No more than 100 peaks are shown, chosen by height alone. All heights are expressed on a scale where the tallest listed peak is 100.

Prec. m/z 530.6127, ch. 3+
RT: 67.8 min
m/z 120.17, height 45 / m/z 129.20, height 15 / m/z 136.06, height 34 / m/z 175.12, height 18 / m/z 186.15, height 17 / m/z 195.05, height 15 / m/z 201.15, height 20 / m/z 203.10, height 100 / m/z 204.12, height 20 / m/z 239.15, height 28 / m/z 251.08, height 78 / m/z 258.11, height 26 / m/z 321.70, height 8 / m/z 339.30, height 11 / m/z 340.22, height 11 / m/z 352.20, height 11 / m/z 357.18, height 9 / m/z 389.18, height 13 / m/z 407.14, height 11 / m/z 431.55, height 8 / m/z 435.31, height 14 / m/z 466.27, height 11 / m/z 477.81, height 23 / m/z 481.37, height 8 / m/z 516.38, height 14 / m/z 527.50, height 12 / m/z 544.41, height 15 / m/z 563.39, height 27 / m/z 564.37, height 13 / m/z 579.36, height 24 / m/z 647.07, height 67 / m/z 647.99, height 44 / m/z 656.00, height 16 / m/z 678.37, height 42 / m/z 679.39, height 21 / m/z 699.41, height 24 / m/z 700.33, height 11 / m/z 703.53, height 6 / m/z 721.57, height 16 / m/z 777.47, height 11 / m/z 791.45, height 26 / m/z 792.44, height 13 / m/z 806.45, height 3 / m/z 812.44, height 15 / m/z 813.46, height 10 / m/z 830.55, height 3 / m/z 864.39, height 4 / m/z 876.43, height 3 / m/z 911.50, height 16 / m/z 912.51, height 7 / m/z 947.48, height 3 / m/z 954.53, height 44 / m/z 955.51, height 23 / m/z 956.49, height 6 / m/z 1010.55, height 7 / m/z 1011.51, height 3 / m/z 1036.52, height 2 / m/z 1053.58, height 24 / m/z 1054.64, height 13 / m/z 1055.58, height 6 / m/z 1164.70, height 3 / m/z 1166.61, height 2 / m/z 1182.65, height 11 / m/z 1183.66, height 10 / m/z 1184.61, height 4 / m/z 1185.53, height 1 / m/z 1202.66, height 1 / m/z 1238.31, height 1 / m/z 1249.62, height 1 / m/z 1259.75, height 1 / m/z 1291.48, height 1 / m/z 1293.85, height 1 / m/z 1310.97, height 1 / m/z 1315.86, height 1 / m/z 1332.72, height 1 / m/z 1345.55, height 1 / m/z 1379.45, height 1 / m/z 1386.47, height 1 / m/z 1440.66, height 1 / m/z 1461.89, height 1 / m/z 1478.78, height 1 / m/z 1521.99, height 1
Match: FSLDSQVNHRMKK
Reliability: leaning, 65%
Runners-up: -
Neutral mass: 1588.816 Da
What each peak is:
* 699.41 = y5
* 407.14 = y6^2+ +N
* 777.47 = b7
* 129.20 = y1-H2O
* 258.11 = y2-NH3
* 544.41 = y4-H2O
* 1010.55 = b9-H2O
* 435.31 = a4
* 389.18 = b7^2+ or y3-NH3
* 678.37 = y11^2+ or b6
* 120.17 = imm(F)
* 700.33 = y5 13C
* 1011.51 = b9-H2O 13C

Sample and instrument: organism=Homo sapiens. The sample: strain: HEK; material: cell lysate; extract: GFP-Trap immunoprecipitation, on-bead trypsin/LysC digest; time: 2 days after transfection. Proteolysis was carried out with trypsin. Acquired on Orbitrap Fusion with HCD. The fragment scans are low resolution (about ±0.5 m/z).